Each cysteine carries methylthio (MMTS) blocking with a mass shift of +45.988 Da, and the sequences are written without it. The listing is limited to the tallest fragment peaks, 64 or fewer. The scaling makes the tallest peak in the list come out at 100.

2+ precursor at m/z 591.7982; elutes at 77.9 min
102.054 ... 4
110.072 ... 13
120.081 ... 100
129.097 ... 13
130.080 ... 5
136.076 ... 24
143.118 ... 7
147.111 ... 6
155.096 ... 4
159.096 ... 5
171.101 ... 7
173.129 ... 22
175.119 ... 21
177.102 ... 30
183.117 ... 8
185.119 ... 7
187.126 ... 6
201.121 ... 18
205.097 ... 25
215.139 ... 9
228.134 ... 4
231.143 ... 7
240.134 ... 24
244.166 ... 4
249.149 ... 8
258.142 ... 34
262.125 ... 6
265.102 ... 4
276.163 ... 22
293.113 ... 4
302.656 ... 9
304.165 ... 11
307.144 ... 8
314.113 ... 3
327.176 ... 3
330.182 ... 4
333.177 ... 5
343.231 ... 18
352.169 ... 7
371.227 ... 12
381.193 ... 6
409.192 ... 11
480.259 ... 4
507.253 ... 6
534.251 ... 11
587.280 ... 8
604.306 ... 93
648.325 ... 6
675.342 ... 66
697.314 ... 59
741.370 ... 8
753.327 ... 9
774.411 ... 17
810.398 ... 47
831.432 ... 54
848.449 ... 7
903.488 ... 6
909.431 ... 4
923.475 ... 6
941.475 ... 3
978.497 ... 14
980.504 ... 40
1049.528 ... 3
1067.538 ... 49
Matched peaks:
175.119: y1 +R
507.253: y5
604.306: y6 +P
302.656: y6^2+
675.342: y7 +A
774.411: y8 +V
831.432: y9 +G
978.497: y10 +F
205.097: b2 +GF
352.169: b3 +F
587.280: y6-NH3
177.102: a2
228.134: internal-GVA
304.165: internal-FGV
120.081: imm F
Likeliest peptide: GFFGVAPGTSSR
ID confidence: very high
PTMs: none | Chemical formula: C53H79N15O16 | Calculated monoisotopic mass: 1181.5829 Da | Precursor mass error: -0.9 ppm | Cleavages seen: 7 of 11 | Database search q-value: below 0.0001 | Source protein: Phosphoenolpyruvate carboxykinase [GTP], mitochondrial (PCK2, P21642) | Species: Gallus gallus | Residues the ladder does not order: G1-F2, G8-S11
Likely co-fragmented peptide: ISGLIYEETR/2 at m/z 590.81, with b2 201.121, b4 371.227, y4 534.251, y5 697.314, y6 810.398, y8 980.504, y9 1067.538

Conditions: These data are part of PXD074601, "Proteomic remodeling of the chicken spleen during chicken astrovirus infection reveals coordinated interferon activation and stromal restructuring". Organism of origin: Gallus gallus. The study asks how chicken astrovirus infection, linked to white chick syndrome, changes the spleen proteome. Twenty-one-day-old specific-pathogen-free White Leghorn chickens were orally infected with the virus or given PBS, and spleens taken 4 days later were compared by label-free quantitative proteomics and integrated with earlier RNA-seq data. Sample details: strain: specific-pathogen-free White Leghorn; material: spleen; time: 4 days post-infection. Digested with trypsin. Instrument: Q Exactive.